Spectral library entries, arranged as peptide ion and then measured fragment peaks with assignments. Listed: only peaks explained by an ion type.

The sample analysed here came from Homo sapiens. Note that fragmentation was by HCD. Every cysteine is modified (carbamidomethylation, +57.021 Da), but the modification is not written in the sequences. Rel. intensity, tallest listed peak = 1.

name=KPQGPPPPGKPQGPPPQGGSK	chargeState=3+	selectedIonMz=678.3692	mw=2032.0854
m/z	rel_int	ion
1049.538	0.51	y11
984.562	0.70	b10
953.007	0.09	y20^2
952.488	0.05	y10
935.456	0.07	y10-NH3
904.483	0.09	y19^2
900.492	0.05	b19^2
895.963	0.11	y19-NH3^2
856.470	0.23	b9
843.462	0.04	b17^2
840.446	0.33	y18^2
831.432	0.04	y18-H2O^2
824.426	0.47	y9
811.933	0.28	y17^2
767.404	0.29	y8
763.410	0.23	y16^2
714.886	0.13	y15^2
702.392	0.13	b7
672.697	0.55	parent-NH3^3
672.365	0.30	parent-H2O^3
670.354	0.11	y7
666.360	0.06	y14^2
635.669	0.22	y20^3
633.852	0.13	b13^2
605.341	0.17	b6
596.828	0.07	b12-NH3^2
574.337	0.06	internal-PPPPGK
541.316	0.05	b11^2
525.272	1.00	y11^2
516.758	0.10	y11-NH3^2
508.285	0.10	b5
492.784	0.09	b10^2
477.286	0.08	internal-PPPGK
411.235	0.13	b4
384.210	0.05	y8^2
354.213	0.11	b3
351.701	0.05	b7^2
348.189	0.10	y4
336.204	0.09	b3-H2O
303.174	0.13	b6^2
294.663	0.04	b6-NH3^2
283.178	0.11	internal-PGK
283.141	0.09	internal-PQG
234.145	0.05	y2
226.155	0.11	b2
226.118	0.23	internal-PQ
198.123	0.05	internal-PQ-CO
155.082	0.05	internal-GP
147.113	0.08	y1
129.102	0.24	y1-H2O
$$$$
Estimated confidence: confident

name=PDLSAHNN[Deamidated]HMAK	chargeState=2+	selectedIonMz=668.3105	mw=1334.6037
m/z	rel_int	ion
1238.547	0.08	y11
1123.533	0.14	y10
1010.442	0.23	y9
987.421	0.16	b9
923.412	0.14	y8
852.376	0.29	y7
850.367	0.20	b8
715.319	0.20	y6
601.275	0.09	y5
486.247	0.30	y4
413.202	0.10	b4
367.135	0.15	internal-HNN[Deamidated]
349.189	0.23	y3
326.170	0.19	b3
269.107	0.09	internal-HM
218.149	0.35	y2
213.087	1.00	b2
201.123	0.20	y2-NH3
200.139	0.09	y2-H2O
185.092	0.32	a2
147.113	0.43	y1
130.086	0.32	y1-NH3
129.102	0.84	y1-H2O
110.071	0.27	Imm-H
$$$$
Estimated confidence: probable

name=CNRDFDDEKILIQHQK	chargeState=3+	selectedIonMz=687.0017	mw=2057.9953
m/z	rel_int	ion
1180.465	0.13	b9
1052.369	0.57	b8
1035.347	0.05	b8-NH3
923.328	0.58	b7
892.918	0.19	b14^2
808.297	0.22	b6
766.454	0.60	y6
760.356	0.05	b12^2
703.820	0.14	b11^2
693.268	0.05	b5
681.331	0.22	parent-NH3^3
680.996	0.07	parent-H2O^3
653.371	0.31	y5
647.276	0.31	b10^2
638.272	0.16	b10-H2O^2
626.354	0.06	y10^2
590.733	0.09	b9^2
581.729	0.06	b9-H2O^2
568.841	0.17	y9^2
559.834	0.05	y9-H2O^2
546.205	0.09	b4
540.288	0.14	y4
523.264	0.07	y4-NH3
522.275	0.07	y4-H2O
504.320	0.08	y8^2
440.272	0.05	y7^2
412.229	0.23	y3
371.227	0.05	internal-EKI
275.170	0.11	y2
266.124	0.13	internal-QH
258.144	0.20	y2-NH3
257.159	0.11	y2-H2O
227.174	0.05	internal-IL
199.179	0.08	internal-IL-CO
147.112	0.08	y1
129.102	1.00	y1-H2O
110.071	0.20	Imm-H
102.055	0.05	Imm-E
101.071	0.05	Imm-Q
$$$$
Estimated confidence: confident

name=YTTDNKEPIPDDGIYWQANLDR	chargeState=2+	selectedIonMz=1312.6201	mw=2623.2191
m/z	rel_int	ion
1901.879	0.07	y16
1772.857	0.96	y15
1562.722	0.99	y13
1350.631	0.22	y11
1304.098	0.20	parent-NH3^2
1235.612	0.46	y10
1065.505	0.24	y8
1062.509	0.38	b9
1045.495	0.08	b9-NH3
902.441	0.17	y7
852.374	1.00	b7
834.357	0.49	b7-H2O
781.865	0.07	y13^2
723.328	0.22	b6
716.368	0.09	y6
706.301	0.07	b6-NH3
595.236	0.09	b5
588.313	0.14	y5
517.272	0.10	y4
481.193	0.07	b4
372.185	0.08	internal-NKE
331.123	0.08	internal-TDN
290.147	0.07	y2
175.119	0.55	y1
136.076	0.27	Imm-Y
$$$$
Estimated confidence: confident